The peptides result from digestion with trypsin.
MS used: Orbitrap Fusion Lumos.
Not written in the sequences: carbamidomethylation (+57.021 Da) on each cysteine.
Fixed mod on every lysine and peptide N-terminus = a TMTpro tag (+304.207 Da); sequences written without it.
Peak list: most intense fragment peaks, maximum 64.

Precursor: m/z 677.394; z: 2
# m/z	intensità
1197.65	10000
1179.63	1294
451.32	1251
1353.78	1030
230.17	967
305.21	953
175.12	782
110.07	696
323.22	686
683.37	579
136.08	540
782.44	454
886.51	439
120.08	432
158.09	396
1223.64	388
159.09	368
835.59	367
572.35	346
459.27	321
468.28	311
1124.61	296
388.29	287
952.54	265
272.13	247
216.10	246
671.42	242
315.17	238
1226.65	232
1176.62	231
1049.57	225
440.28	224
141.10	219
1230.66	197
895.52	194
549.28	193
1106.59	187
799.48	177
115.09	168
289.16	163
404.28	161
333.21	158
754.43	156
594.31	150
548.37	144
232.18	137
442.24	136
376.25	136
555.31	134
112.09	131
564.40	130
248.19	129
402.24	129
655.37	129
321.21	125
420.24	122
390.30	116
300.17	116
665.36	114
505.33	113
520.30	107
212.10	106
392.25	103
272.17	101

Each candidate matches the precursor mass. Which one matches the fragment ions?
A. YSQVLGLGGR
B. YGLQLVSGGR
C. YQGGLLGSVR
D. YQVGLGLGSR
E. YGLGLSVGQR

YSQVLGLGGR, candidate A. Tally of matched b and y ions: 14 for A, 4 for B, 3 for C, 3 for D and 5 for E.

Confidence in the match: 99%
Fragment annotation:
- 1353.78: p
- 305.21: whole tag
- 175.12: y1
- 683.37: b3
- 136.08: imm Y
- 782.44: b4
- 886.51: y9
- 158.09: y1-NH3
- 572.35: y6
- 459.27: y5
- 468.28: b1
- 952.54: b6
- 272.13: y3-NH3
- 671.42: y7
- 315.17: int SQV
- 440.28: a1
- 895.52: b5
- 799.48: y8
- 289.16: y3
- 442.24: y5-NH3
- 555.31: b2
- 112.09: imm R-NH3
- 402.24: y4
- 655.37: a3
- 665.36: b3-H2O